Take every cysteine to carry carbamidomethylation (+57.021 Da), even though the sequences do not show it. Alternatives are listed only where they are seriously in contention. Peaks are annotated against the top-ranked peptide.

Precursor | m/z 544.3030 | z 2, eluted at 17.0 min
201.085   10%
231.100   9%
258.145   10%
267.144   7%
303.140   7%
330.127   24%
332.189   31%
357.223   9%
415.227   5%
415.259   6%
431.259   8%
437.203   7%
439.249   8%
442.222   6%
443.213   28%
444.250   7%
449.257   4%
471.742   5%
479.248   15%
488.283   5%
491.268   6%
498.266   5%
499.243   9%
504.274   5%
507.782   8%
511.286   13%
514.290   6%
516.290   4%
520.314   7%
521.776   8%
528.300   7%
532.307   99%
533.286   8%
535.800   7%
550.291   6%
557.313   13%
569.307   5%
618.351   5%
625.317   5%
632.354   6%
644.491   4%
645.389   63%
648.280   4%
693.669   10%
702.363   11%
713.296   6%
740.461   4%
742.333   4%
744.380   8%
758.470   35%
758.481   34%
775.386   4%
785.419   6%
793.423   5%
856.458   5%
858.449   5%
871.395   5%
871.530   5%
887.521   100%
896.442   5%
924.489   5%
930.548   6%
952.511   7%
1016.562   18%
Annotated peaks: y3 (332.189); y4 (431.259); y5 (532.307); y6 (645.389); y7 (758.481); y8 (887.521); y9 (1016.562); b2 (201.085); b3 (330.127); b4 (443.213); y2-NH3 (258.145); y5-H2O (514.290); y7-H2O (740.461); precursor-NH3²⁺ (535.800)
Interpretation: AEELITVGQK [99%]
Modified residues: none | Precursor error: -0.6 ppm | Intensity explained: 55% | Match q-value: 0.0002

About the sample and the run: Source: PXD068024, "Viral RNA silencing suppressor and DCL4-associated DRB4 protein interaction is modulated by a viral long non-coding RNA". Origin (species): Nicotiana benthamiana. Conditions of this sample: material: leaf; treatment: TurboID-EYFP-p14 (bait); extract: streptavidin enrichment of biotinylated proteins; dose: 200 µM biotin; time: 40 h post-infiltration plus 6 h biotin; method: timsTOF Pro 2, DDA. Proteins were cut into peptides with trypsin.